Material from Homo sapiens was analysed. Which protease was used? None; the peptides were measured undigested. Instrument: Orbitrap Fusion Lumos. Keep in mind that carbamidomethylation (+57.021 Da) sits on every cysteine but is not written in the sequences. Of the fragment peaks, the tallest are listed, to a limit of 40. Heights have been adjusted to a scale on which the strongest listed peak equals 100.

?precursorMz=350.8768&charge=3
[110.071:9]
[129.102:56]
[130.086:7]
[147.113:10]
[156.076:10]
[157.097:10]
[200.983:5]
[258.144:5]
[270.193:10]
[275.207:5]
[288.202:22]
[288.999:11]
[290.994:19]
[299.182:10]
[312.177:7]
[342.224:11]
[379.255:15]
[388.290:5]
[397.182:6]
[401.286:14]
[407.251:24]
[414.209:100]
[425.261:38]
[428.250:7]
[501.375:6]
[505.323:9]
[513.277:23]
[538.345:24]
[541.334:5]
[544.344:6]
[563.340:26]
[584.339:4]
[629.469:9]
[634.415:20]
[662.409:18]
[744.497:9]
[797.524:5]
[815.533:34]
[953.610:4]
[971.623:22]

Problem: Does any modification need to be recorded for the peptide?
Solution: The answer is no.

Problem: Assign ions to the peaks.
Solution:
156.076: y1 +H
312.177: y2 +R
425.261: y3 +L
538.345: y4 +L
299.182: b3 +RAA
414.209: b4 +D
513.277: b5 +V
397.182: b4-NH3
110.071: immonium H

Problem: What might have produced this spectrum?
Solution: RAADVLLRH, probability 0.99
Further peaks fit a co-eluting peptide: RLHVGVLQK/3 at m/z 350.56, with y1 147.113, b2 270.193, b3 407.251, y5 544.344, b5 563.340, b6 662.409